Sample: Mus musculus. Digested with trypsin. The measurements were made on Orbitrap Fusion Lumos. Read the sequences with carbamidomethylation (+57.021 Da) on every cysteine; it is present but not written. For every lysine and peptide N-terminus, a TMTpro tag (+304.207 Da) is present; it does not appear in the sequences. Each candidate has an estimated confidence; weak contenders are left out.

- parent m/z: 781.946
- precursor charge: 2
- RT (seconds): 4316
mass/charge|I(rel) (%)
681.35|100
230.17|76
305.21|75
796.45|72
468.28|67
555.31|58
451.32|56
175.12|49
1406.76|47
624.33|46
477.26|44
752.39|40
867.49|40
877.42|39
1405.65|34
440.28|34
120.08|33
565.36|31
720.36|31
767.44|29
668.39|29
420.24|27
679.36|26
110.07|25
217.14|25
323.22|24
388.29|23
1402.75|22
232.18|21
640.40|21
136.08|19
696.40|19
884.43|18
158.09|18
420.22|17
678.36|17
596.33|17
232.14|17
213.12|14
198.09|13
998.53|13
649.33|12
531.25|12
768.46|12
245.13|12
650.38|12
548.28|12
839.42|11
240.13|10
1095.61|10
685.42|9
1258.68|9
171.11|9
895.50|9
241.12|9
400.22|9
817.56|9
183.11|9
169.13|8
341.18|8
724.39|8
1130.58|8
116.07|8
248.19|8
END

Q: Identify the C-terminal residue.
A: Lysine (K).

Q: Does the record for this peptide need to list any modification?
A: No, there is none to report.

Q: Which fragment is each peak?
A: 451.32 is y(1) +K, 565.36 is y(2) +N, 696.40 is y(3) +M, 767.44 is y(4) +A, 895.50 is y(5) +Q, 1095.61 is y(7) +SL, 468.28 is b(1) +Y, 555.31 is b(2) +S, 668.39 is b(3) +L, 796.45 is b(4) +Q, 867.49 is b(5) +A, 998.53 is b(6) +M, 650.38 is b(3)-H2O, 440.28 is a(1), 640.40 is a(3), 768.46 is a(4), 400.22 is SLQA internal, 136.08 is imm. Y, 305.21 is tag ion

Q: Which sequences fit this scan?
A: YSLQAMNK - near certain, 99%

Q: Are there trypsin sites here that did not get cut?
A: None.

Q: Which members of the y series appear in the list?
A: y1, y2, y3, y4, y5 and y7.

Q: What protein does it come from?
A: Myb-binding protein 1A (Mybbp1a, Q7TPV4), residues 117 to 124.

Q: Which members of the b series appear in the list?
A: b1, b2, b3, b4, b5 and b6.